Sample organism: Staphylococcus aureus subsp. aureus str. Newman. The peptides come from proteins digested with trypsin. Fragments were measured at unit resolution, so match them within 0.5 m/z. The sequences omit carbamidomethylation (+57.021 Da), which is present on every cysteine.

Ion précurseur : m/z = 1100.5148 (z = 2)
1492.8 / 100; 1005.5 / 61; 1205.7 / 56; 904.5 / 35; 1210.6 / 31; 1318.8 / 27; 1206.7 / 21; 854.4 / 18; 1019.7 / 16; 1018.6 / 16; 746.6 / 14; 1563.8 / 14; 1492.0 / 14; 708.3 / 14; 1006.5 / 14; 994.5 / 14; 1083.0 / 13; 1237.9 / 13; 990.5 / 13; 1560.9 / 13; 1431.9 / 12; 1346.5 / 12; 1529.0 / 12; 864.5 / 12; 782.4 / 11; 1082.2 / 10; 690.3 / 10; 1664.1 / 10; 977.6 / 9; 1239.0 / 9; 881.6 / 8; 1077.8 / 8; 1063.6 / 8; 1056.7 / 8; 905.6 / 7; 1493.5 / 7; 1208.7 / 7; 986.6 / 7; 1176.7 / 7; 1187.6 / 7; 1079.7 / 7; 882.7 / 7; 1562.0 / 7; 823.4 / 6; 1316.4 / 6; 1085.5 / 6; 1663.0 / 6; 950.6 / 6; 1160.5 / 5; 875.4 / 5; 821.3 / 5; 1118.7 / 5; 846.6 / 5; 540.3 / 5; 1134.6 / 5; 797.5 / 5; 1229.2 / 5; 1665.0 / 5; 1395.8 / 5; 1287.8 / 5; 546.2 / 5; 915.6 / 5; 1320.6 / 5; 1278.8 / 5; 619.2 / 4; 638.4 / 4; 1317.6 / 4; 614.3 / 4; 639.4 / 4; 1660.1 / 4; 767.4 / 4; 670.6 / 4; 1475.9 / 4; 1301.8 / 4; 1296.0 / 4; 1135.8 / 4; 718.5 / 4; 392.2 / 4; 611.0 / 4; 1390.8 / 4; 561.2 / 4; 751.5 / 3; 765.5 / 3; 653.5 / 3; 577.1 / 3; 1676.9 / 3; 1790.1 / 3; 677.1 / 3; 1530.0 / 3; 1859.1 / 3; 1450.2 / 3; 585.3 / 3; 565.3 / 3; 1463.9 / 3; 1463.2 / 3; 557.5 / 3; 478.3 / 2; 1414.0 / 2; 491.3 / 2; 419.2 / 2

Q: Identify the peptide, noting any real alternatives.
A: GMFDGEAPGQIGWSNELQQK(+8)
Confidence in the match: secure

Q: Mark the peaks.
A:
ion	m/z
y5	653.5
y6	767.4
y7	854.4
y10	1210.6
y12	1395.8
y13	1492.8
y14	1563.8
y14++	782.4
y16++	875.4
b7	708.3
b10	990.5
b12	1160.5
b13	1346.5
y11-H2O	1320.6
b6-H2O	619.2
b7-H2O	690.3
b11-H2O	1085.5

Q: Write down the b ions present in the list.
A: b7, b10, b12 and b13.